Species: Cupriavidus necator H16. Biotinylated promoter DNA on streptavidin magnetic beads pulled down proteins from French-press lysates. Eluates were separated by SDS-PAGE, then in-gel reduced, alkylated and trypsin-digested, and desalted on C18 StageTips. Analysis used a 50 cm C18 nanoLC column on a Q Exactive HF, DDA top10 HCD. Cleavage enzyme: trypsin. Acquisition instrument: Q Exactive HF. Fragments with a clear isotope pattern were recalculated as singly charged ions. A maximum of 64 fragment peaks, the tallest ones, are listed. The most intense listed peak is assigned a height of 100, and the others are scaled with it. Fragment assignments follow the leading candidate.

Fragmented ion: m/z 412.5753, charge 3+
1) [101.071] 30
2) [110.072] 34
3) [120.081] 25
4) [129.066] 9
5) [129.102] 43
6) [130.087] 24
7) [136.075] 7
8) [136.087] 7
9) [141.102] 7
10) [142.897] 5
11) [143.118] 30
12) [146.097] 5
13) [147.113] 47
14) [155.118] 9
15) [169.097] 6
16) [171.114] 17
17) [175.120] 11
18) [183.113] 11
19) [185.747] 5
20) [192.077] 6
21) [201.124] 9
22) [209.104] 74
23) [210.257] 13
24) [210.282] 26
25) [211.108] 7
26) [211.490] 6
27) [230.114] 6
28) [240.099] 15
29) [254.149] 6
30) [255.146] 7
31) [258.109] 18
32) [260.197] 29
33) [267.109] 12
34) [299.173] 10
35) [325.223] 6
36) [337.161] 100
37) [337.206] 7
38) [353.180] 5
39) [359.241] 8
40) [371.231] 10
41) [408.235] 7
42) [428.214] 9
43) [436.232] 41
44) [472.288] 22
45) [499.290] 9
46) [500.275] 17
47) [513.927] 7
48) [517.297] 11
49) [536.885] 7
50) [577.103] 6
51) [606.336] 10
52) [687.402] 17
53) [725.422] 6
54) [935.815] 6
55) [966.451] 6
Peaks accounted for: 147.113 = y1 +K; 260.197 = y2 +I; 517.297 = y4 +QE; 687.402 = y6 +GL; 209.104 = b2 +AH; 337.161 = b3 +Q; 436.232 = b4 +V; 606.336 = b6 +LG; 129.102 = y1-H2O; 130.087 = y1-NH3; 371.231 = y3-H2O; 499.290 = y4-H2O; 500.275 = y4-NH3; 408.235 = a4; 143.118 = int LG-CO; 171.114 = int LG; 230.114 = int QE-CO; 240.099 = int QE-H2O; 258.109 = int QE; 299.173 = int GLQ; 428.214 = int GLQE; 101.071 = imm. Q; 110.072 = imm. H
Interpretation: AHQVLGLQEIK (almost certain, 99%)
Mods: none; Formula: C55H94N16O16; Intensity explained: 68%; Bond coverage: 8 of 10; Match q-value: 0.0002; Organism: Cupriavidus necator; Precursor neutral mass: 1234.704 Da; Order not fixed by the main ion series: A1-H2, Q8-E9